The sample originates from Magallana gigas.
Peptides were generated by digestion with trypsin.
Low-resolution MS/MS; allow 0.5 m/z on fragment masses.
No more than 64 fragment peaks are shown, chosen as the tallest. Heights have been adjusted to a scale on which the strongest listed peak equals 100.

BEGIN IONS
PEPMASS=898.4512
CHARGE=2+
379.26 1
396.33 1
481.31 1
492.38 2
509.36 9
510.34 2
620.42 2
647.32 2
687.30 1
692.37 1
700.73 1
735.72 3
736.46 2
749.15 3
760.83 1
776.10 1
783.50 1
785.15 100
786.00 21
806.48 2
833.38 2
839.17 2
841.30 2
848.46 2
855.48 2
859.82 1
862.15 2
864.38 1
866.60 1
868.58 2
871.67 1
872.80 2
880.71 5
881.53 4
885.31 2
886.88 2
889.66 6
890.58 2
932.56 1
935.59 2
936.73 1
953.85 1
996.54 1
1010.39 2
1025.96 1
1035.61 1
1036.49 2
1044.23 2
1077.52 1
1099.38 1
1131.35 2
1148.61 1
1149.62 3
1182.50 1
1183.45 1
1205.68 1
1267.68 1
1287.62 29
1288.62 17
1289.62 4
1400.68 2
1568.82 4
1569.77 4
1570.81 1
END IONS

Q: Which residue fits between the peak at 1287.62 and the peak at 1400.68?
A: Subtraction gives 113.06, which matches the residue mass of leucine or isoleucine (L/I) (113.08).

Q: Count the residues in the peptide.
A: Number of residues: 16.

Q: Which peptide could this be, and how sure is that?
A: NLPALPEEVEEDAIEK (99%)

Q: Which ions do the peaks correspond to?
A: 492.38 [b5-NH3] | 509.36 [b5] | 510.34 [b5 13C] | 785.15 [y14(2+)] | 889.66 [parent-H2O(2+)] | 935.59 [a9] | 1287.62 [y11] | 1288.62 [y11 13C] | 1400.68 [y12] | 1568.82 [y14] | 1569.77 [y14 13C]

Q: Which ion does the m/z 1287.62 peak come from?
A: The peak at m/z 1287.62 is assigned to y11, which represents the last 11 residues (PEEVEEDAIEK), charge 1+.